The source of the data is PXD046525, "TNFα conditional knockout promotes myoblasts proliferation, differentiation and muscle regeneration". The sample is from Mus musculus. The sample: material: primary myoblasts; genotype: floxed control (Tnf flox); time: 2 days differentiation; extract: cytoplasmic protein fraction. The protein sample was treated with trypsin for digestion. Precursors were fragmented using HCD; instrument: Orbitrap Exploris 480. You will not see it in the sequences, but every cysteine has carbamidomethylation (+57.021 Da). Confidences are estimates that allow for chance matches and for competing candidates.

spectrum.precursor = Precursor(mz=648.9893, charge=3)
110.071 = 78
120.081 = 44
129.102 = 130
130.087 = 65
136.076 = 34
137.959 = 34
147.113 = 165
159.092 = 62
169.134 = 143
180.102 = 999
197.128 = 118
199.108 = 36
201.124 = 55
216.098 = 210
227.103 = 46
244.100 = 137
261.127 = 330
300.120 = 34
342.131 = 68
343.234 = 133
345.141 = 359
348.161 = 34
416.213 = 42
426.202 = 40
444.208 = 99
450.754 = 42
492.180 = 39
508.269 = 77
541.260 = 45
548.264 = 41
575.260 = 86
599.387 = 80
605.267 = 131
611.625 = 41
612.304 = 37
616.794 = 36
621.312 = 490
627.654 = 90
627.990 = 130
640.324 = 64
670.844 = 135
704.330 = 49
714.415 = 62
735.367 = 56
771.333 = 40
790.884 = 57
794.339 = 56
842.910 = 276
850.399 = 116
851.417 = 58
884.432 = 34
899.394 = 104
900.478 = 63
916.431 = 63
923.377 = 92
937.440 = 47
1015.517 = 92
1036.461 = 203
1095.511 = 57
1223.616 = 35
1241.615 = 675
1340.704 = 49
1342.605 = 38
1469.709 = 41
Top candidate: LM(+15.99)SQEVPEDWDKQPVK
Probability correct: 90%
Molecular formula: C85H133N21O29S
Monoisotopic mass: 1943.9299 Da
Mass error: +8.3 ppm
Bond coverage: 13 of 15
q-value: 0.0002
Protein: Protein disulfide-isomerase (P4hb, P09103)
Protein's organism: Mus musculus
Precursor neutral mass: 1943.946 Da
Peptide ends: one end was not made by the enzyme
Residues the ladder does not order: P7-E8, K12-Q13
Peak labels:
110.071 = 78 ?
120.081 = 44 ?
129.102 = 130 y(1)-H2O
130.087 = 65 y(1)-NH3
136.076 = 34 ?
137.959 = 34 ?
147.113 = 165 y(1)
159.092 = 62 immonium W
169.134 = 143 ?
180.102 = 999 ?
197.128 = 118 b(2)-CH4SO
199.108 = 36 internal-PE-CO
201.124 = 55 ?
216.098 = 210 internal-SQ
227.103 = 46 internal-PE
244.100 = 137 ?
261.127 = 330 b(2)
300.120 = 34 ?
342.131 = 68 internal-PED
343.234 = 133 y(3)
345.141 = 359 internal-SQE
348.161 = 34 b(3)
416.213 = 42 ?
426.202 = 40 ?
444.208 = 99 internal-SQEV
450.754 = 42 y(7)++
492.180 = 39 internal-M(+15.99)SQE
508.269 = 77 y(8)++
541.260 = 45 b(5)-CH4SO
548.264 = 41 ?
575.260 = 86 ?
599.387 = 80 y(5)
605.267 = 131 b(5)
611.625 = 41 ?
612.304 = 37 y(10)-H2O++
616.794 = 36 ?
621.312 = 490 y(10)++
627.654 = 90 p-CH4SO+++
627.990 = 130 p-CH4SO+++ isotope
640.324 = 64 ?
670.844 = 135 y(11)++
704.330 = 49 b(6)
714.415 = 62 y(6)
735.367 = 56 y(12)++
771.333 = 40 internal-PEDWDK
790.884 = 57 y(13)-NH3++
794.339 = 56 ?
842.910 = 276 y(14)++
850.399 = 116 b(14)++
851.417 = 58 ?
884.432 = 34 y(15)-CH4SO++
899.394 = 104 ?
900.478 = 63 y(7)
916.431 = 63 y(15)++
923.377 = 92 ?
937.440 = 47 ?
1015.517 = 92 y(8)
1036.461 = 203 ?
1095.511 = 57 ?
1223.616 = 35 y(10)-H2O
1241.615 = 675 y(10)
1340.704 = 49 y(11)
1342.605 = 38 ?
1469.709 = 41 y(12)